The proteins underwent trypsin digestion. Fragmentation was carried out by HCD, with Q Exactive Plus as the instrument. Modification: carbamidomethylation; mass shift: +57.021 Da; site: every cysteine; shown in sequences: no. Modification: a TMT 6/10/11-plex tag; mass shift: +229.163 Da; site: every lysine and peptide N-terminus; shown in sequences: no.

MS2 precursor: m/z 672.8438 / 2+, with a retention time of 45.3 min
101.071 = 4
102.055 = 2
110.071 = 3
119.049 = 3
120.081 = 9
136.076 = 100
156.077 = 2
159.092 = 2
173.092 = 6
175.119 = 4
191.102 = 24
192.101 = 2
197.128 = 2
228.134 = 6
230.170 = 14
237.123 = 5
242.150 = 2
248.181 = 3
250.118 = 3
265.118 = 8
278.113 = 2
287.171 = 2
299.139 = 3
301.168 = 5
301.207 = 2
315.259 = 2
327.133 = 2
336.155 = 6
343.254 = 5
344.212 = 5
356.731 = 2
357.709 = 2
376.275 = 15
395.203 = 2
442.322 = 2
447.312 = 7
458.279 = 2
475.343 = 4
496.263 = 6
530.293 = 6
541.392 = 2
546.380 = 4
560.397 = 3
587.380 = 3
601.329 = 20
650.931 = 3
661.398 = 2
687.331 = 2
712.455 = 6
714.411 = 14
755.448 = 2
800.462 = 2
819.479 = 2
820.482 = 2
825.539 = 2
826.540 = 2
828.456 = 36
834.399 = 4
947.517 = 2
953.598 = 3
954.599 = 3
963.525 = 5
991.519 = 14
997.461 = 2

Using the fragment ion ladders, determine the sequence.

Precursor (2+) at m/z 672.8438: neutral mass 1343.673 Da.

Reading from the N-terminal end, the b series starts at a proton (1.007):
b1 344.212: +343.205 = N with the terminal +229.16
b2 530.293: +186.081 = W
b3 601.329: +71.036 = A
b4 714.411: +113.082 = L/I
b5 828.456: +114.045 = N
b6 991.519: +163.063 = Y
From the last b ion up to MH+ less water: 335.15 = a stretch that the mass alone does not identify

Result: NWALNY{335.15}, incomplete where a mass is shown. L stands for leucine or isoleucine, which have the same mass.

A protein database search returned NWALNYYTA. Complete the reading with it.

335.15: YTA, 335.148 by calculation
Whole peptide: calculated 1343.671 Da, measured 1343.673.

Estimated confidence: almost certain
Interpreted peaks:
* 136.076 = Y immonium
* 159.092 = W immonium
* 173.092 = y2-H2O
* 191.102 = y2
* 228.134 = int LN
* 230.170 = intact tag
* 237.123 = int YT-CO
* 250.118 = int NY-CO
* 265.118 = int YT
* 278.113 = int NY
* 299.139 = int YY-CO
* 327.133 = int YY
* 336.155 = y3-H2O
* 344.212 = b1
* 530.293 = b2
* 601.329 = b3
* 714.411 = b4
* 800.462 = a5
* 828.456 = b5
* 963.525 = a6
* 991.519 = b6
Further peaks fit a co-eluting peptide: IVVNGLQIQSADAVK (3+, m/z 671.74): y1 376.275, b2 442.322, y2 475.343, b3 541.392, y3 546.380, b5 712.455, y6 819.479, b6 825.539, b7 953.598